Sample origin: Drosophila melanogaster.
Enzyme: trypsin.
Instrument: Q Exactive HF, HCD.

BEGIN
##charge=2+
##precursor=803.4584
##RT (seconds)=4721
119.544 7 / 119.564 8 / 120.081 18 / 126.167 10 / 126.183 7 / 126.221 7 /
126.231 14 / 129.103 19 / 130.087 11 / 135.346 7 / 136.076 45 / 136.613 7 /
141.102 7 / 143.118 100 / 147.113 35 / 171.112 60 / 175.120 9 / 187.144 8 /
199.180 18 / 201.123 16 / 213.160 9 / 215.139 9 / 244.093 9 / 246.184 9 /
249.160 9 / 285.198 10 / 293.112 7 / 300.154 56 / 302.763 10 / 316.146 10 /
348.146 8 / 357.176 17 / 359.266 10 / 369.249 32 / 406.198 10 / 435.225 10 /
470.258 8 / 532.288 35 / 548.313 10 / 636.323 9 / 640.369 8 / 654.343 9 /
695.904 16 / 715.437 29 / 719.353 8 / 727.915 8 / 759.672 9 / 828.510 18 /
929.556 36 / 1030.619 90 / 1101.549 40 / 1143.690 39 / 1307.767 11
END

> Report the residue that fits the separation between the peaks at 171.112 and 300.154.
Observed 129.042, residue mass 129.043, matched to glutamate (E).

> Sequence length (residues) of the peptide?
Peptide length = 14 residues.

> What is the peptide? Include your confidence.
GLEYLTTIDQLLVK (near certain)

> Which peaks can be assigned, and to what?
143.118 = a2, 1030.619 = y9, 171.112 = b2, 300.154 = b3, 136.076 = imm. Y, 1143.690 = y10, 929.556 = y8, 147.113 = y1, 715.437 = y6, 129.103 = y1-H2O, 828.510 = y7, 357.176 = int. IDQ, 130.087 = y1-NH3, 406.198 = int. LEY, 359.266 = y3, 246.184 = y2, 244.093 = int. DQ, 213.160 = int. LV, 215.139 = int. LT, 470.258 = int. IDQL, 187.144 = int. LT-CO, 293.112 = int. EY